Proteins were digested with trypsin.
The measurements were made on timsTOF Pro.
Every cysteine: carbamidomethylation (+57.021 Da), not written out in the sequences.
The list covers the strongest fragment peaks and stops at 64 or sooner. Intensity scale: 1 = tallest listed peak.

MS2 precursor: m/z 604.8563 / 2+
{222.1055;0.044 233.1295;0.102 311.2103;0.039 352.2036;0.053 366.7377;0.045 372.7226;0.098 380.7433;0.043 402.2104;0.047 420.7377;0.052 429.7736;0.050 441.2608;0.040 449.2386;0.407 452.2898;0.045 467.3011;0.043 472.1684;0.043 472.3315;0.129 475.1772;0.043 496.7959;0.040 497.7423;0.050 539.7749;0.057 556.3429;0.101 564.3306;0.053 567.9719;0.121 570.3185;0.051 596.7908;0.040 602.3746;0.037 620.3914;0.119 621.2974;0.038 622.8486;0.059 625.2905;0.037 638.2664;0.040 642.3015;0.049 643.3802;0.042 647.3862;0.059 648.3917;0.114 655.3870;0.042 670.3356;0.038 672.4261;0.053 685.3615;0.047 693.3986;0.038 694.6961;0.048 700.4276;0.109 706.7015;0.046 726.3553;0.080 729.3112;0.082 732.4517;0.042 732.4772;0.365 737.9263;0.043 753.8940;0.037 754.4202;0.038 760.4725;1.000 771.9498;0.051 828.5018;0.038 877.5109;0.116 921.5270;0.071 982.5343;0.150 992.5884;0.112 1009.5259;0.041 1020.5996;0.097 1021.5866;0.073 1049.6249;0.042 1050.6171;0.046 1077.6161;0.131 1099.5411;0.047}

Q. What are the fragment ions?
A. 380.7433 (b6++) | 449.2386 (y4+) | 467.3011 (b4-NH3+) | 647.3862 (b5+) | 732.4772 (a6+) | 760.4725 (b6+) | 982.5343 (y8+) | 992.5884 (a8+) | 1020.5996 (b8+) | 1077.6161 (b9+)

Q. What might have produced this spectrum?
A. IIRTYLPYGL
P(correct): 99%

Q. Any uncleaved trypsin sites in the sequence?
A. The number of missed sites is 1: after R3.

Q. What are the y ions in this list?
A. y4 and y8.